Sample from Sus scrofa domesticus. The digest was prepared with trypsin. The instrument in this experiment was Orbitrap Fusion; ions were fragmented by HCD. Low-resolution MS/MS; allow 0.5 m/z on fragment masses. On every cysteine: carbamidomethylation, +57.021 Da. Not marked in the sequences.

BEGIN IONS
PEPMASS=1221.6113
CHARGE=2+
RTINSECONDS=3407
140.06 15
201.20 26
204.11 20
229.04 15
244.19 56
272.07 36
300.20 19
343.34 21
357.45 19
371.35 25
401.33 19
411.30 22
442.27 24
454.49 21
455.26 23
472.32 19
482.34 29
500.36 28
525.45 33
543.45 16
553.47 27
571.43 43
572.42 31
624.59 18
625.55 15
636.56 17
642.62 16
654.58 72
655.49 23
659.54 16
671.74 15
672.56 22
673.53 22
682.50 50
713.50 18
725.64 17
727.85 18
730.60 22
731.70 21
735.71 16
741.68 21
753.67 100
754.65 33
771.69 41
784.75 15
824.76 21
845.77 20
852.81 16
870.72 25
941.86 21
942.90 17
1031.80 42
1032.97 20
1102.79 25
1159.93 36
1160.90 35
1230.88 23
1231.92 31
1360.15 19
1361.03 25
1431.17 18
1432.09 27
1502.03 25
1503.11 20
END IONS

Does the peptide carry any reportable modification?
Negative.

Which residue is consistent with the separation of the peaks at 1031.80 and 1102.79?
Spacing 70.99 -> alanine (A), residue mass 71.04.

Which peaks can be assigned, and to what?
{"a2": 201.20, "y2": 244.19, "b3": 300.20, "y3": 357.45, "a4": 401.33, "b4-H2O": 411.30, "b5-H2O": 482.34, "b5": 500.36, "a6": 543.45, "b6-H2O": 553.47, "b6": 571.43, "y6-NH3": 642.62, "b7-H2O": 654.58, "b7-H2O isotope": 655.49, "y6": 659.54, "b7": 672.56, "y7": 730.60, "b8-H2O": 753.67, "b8-H2O isotope": 754.65, "b8": 771.69, "y8": 845.77, "b9-H2O": 852.81, "b9": 870.72, "b10": 941.86, "y10": 1031.80, "y10 isotope": 1032.97, "y11": 1102.79, "y12": 1159.93, "y13": 1230.88, "y16": 1502.03, "y16 isotope": 1503.11}

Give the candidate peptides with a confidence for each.
  EVAEAATVVAAAEAGAGEDASSQLPK, probability 99%

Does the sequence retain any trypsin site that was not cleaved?
There are none.

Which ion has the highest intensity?
Identity of m/z 753.67: b8-H2O - the first 8 residues (EVAEAATV), charge 1+ after loss of water.